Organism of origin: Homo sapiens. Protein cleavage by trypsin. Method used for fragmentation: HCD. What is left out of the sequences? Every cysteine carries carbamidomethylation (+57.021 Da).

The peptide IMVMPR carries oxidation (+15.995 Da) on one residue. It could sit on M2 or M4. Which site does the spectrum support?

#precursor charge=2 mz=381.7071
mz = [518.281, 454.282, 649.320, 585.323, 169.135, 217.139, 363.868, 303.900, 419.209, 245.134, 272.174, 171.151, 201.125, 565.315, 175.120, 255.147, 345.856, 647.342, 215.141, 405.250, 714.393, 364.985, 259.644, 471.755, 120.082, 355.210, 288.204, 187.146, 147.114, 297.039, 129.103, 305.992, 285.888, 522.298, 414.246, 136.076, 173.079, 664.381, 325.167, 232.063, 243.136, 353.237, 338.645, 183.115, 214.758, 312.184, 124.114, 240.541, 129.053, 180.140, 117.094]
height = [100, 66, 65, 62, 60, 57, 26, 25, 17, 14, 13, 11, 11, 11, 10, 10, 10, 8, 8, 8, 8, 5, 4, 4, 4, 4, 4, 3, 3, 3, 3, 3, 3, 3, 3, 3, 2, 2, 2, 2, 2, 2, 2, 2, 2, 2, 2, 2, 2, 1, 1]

The observation of b2 at 245.134, y3 at 419.209 and y4 at 518.281 is consistent with M4 and inconsistent with M2. The modification is placed on M4, which gives IMVM[Oxidation]PR.

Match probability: 99%
Annotation: 175.120 y1, 217.139 a2, 245.134 b2, 255.147 y2-NH3, 259.644 y4 2+, 272.174 y2, 325.167 y5 2+, 355.210 y3-CH4SO, 419.209 y3, 454.282 y4-CH4SO, 518.281 y4, 585.323 y5-CH4SO, 649.320 y5